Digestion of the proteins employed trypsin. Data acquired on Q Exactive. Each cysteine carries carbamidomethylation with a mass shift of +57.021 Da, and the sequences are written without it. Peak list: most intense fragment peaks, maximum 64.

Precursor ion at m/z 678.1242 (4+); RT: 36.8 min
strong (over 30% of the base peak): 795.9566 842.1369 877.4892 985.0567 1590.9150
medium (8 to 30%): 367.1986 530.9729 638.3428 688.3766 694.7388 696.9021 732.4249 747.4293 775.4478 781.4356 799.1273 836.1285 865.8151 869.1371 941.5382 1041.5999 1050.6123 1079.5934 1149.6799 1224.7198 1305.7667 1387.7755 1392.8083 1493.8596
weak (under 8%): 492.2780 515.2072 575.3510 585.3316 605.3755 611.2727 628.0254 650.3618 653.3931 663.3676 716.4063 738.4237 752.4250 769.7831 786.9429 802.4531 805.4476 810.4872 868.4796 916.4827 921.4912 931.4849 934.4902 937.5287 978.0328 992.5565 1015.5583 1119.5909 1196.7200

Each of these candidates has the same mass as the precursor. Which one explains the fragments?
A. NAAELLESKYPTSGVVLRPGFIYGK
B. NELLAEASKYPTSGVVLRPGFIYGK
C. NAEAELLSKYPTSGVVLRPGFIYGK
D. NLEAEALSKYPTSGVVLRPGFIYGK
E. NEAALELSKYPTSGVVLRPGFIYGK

Best fit: C

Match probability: 99%
Peak assignments: 367.1986: y3, 515.2072: b5, 530.9729: y15(3+), 575.3510: y10(2+), 585.3316: y16(3+), 611.2727: b6-NH3, 628.0254: y17(3+), 653.3931: y12(2+), 694.7388: y19(3+), 696.9021: y13(2+), 732.4249: y20(3+), 738.4237: y14-H2O(2+), 747.4293: y14(2+), 775.4478: y21(3+), 781.4356: y7, 786.9429: y15-H2O(2+), 795.9566: y15(2+), 799.1273: y22(3+), 836.1285: b23(3+), 842.1369: y23(3+), 865.8151: y24(3+), 868.4796: y16-H2O(2+), 877.4892: y16(2+), 937.5287: y8, 941.5382: y17(2+), 985.0567: y18(2+), 1041.5999: y19(2+), 1050.6123: y9, 1119.5909: b10, 1149.6799: y10, 1305.7667: y12, 1392.8083: y13, 1493.8596: y14, 1590.9150: y15